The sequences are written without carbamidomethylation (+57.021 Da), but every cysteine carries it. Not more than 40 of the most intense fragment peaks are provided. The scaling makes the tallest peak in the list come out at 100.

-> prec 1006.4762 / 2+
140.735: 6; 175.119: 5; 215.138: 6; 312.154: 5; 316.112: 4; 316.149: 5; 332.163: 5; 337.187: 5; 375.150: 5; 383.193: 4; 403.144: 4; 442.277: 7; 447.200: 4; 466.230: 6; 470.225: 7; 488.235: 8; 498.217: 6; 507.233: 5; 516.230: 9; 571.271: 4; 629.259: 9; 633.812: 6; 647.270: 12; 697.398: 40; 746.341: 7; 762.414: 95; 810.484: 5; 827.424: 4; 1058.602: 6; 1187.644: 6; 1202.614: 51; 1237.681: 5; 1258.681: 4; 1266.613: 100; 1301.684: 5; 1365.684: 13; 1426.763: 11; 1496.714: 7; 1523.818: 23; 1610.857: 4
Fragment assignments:
175.119: y(1)
507.233: y(4)
1266.613: y(11)
633.812: y(11)++
1365.684: y(12)
1496.714: y(13)
316.112: b(3)
403.144: b(4)
516.230: b(5)
647.270: b(6)
746.341: b(7)
1202.614: y(11)-CH4SO
1301.684: y(12)-CH4SO
498.217: b(5)-H2O
629.259: b(6)-H2O
375.150: a(4)
316.149: internal DSL
332.163: internal SLM
Top candidate: AEDSLMVPYGTEVIGM[Oxidation]QR
How sure: very likely
Modifications: oxidation on M16 | Error: -0.6 ppm | Intensity explained: 49%
Probable co-eluting peptide: EISASPPAAETFIPSAPVAR [z=2] - y(4) 442.277, b(5) 488.235, y(7) 697.398, y(8) 810.484, y(10) 1058.602, y(11) 1187.644, y(12) 1258.681, y(14) 1426.763, y(15) 1523.818, y(16) 1610.857

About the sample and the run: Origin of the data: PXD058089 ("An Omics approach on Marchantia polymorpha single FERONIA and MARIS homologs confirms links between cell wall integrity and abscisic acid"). The analysed material came from Marchantia polymorpha. Protease: trypsin. Acquisition details: instrument Q Exactive Plus, fragmentation HCD.